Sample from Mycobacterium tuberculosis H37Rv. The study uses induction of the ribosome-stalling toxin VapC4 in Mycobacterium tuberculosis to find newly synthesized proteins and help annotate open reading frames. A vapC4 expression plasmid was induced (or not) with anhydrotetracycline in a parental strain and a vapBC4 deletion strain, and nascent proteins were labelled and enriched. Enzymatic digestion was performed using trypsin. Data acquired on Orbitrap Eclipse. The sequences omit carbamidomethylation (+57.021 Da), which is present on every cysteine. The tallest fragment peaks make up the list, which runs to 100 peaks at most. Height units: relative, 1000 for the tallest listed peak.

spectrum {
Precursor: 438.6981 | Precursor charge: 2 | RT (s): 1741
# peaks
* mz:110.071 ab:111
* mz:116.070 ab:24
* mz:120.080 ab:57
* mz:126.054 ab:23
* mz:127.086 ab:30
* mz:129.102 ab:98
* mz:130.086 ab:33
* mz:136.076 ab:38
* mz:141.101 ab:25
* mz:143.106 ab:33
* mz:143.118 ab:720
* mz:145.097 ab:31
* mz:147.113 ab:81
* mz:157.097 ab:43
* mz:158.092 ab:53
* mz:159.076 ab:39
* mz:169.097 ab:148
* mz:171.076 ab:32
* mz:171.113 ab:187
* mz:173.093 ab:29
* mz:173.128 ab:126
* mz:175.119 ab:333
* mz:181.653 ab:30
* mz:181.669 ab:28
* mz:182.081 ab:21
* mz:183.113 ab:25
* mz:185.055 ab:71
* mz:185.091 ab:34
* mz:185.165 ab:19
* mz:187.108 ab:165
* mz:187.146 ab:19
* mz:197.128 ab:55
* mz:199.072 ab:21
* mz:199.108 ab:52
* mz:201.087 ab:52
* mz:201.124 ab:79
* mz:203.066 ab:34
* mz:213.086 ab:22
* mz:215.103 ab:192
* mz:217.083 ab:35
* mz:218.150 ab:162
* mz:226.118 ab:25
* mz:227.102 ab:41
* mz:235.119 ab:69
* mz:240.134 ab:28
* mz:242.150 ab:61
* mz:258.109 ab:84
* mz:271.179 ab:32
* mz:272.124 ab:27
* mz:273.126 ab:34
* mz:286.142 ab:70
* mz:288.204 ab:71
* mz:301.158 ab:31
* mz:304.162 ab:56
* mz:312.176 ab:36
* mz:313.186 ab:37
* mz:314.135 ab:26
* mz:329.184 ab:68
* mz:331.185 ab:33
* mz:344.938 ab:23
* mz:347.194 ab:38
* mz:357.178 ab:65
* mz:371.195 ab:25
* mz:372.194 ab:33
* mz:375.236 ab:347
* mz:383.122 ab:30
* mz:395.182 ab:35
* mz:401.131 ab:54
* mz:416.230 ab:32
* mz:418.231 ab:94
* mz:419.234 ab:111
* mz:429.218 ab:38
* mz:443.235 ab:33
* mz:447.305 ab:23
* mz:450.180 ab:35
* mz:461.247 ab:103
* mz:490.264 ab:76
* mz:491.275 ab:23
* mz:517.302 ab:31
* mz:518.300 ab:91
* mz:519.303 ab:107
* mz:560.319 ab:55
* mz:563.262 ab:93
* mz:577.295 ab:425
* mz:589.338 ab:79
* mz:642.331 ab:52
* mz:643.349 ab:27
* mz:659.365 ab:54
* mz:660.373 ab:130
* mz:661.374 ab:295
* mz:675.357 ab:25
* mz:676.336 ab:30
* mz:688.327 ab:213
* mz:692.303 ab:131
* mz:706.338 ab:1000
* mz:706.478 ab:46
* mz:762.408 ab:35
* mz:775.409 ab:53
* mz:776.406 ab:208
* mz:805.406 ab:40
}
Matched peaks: a2 (157.097), y1-NH3 (158.092), y1 (175.119), b2 (185.091), y4-H2O 2+ (273.126), a3 (286.142), b3 (314.135), y6 2+ (395.182), y3 (450.180), y4 (563.262), y5 (692.303)
Likeliest peptide: SPELCDR (prob. 90%)
Modifications: only the fixed ones
Theoretical neutral mass: 875.3807 Da
Precursor error: +1.1 ppm
Matched intensity: 10%
Bond coverage: 5 of 6
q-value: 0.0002
Taxon: Mycobacterium tuberculosis
Neutral mass: 875.382 Da
Probably mixed in: VDAAVAEAK [z=2] - y1 (147.113), b2 (215.103), y2 (218.150), y3 (347.194), b4 (357.178), y4 (418.231), y5 (517.302)